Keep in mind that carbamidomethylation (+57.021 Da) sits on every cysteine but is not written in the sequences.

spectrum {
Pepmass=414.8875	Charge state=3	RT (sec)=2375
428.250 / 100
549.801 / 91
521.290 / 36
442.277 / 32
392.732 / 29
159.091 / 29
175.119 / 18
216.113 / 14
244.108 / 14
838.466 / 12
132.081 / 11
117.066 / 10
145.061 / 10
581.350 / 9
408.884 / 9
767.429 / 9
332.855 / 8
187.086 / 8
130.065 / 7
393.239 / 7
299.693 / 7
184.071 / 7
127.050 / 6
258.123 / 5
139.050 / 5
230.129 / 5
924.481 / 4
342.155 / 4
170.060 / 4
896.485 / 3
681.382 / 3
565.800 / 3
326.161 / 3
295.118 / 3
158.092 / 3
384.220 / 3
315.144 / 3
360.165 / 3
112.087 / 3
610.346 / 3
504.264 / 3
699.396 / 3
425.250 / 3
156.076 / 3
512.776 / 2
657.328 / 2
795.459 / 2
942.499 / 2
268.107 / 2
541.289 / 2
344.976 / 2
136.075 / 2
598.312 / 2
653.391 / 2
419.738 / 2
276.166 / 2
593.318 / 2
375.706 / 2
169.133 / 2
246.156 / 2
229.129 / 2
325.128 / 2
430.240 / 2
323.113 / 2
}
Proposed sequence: GSGWAWRPVAR
Confidence in the match: 99%
Calculated mass: 1241.6418 Da
Matched intensity: 81%
Backbone bonds with an ion: 9 of 10
Source protein: Kelch domain-containing protein 9 (KLHDC9, Q8NEP7)
Position in protein: 12-22
Species: Homo sapiens
Peak assignments: {"428.25": "y7^2+", "549.80": "y9^2+", "521.29": "y8^2+", "442.28": "y4", "392.73": "y6^2+", "159.09": "imm W", "175.12": "y1", "216.11": "int GW-CO", "244.11": "int GW", "838.47": "y7-NH3", "117.07": "a2", "145.06": "b2", "581.35": "y5-NH3", "408.88": "precursor-H2O^3+", "767.43": "y6-NH3", "299.69": "y5^2+", "184.07": "b3-H2O", "127.05": "b2-H2O", "258.12": "int WA", "230.13": "int WA-CO", "158.09": "y1-NH3", "384.22": "y6-NH3^2+", "315.14": "int GWA", "112.09": "imm R-NH3", "425.25": "y4-NH3", "512.78": "y8-NH3^2+", "541.29": "y9-NH3^2+", "419.74": "y7-NH3^2+", "593.32": "y10^2+", "246.16": "y2", "229.13": "y2-NH3"}

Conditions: The sample was prepared from Homo sapiens. Dissociation method: HCD.